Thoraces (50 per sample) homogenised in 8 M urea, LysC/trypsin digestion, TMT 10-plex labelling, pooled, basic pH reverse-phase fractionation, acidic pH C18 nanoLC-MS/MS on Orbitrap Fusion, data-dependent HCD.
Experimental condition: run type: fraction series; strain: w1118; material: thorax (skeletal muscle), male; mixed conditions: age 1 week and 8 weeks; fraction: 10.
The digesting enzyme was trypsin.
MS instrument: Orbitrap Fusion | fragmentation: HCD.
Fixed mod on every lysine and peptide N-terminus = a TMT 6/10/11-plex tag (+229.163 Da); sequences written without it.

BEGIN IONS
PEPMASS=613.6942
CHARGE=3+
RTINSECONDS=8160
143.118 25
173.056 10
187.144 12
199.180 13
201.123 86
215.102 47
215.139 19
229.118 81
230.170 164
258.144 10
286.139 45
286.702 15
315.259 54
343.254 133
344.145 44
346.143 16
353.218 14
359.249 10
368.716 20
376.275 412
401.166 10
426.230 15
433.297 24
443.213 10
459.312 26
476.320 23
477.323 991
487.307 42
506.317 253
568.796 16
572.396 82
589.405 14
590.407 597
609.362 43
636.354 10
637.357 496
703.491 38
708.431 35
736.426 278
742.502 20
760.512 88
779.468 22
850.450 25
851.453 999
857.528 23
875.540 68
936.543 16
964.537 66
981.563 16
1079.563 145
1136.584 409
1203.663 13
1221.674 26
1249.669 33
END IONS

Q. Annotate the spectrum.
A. 173.056 = internal-DG, 187.144 = internal-LT-CO, 201.123 = internal-DI-CO, 215.102 = internal-VD, 215.139 = internal-LT, 229.118 = internal-DI, 230.170 = intact tag, 286.139 = internal-IDG, 286.702 = y3-H2O²⁺, 315.259 = a1, 343.254 = b1, 344.145 = internal-DID, 346.143 = internal-MVD, 359.249 = y1-NH3, 376.275 = y1, 401.166 = internal-DIDG, 443.213 = internal-VDID, 459.312 = y2-H2O, 477.323 = y2, 506.317 = b2, 572.396 = y3-H2O, 590.407 = y3, 609.362 = a3, 637.357 = b3, 703.491 = y4, 708.431 = a4, 736.426 = b4, 742.502 = y5-H2O, 760.512 = y5, 851.453 = b5, 857.528 = y6-H2O, 875.540 = y6, 936.543 = a6, 964.537 = b6, 1079.563 = b7, 1136.584 = b8, 1221.674 = a9, 1249.669 = b9

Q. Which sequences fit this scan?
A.
* IYMVDIDGLLTK | 0.99

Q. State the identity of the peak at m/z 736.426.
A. m/z 736.426 is identified as b4, representing the first 4 residues (IYMV), charge 1+.

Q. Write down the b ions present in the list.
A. b1, b2, b3, b4, b5, b6, b7, b8 and b9.

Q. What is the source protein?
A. Malic enzyme (Men-b, E1JIZ4), residues 369 to 380.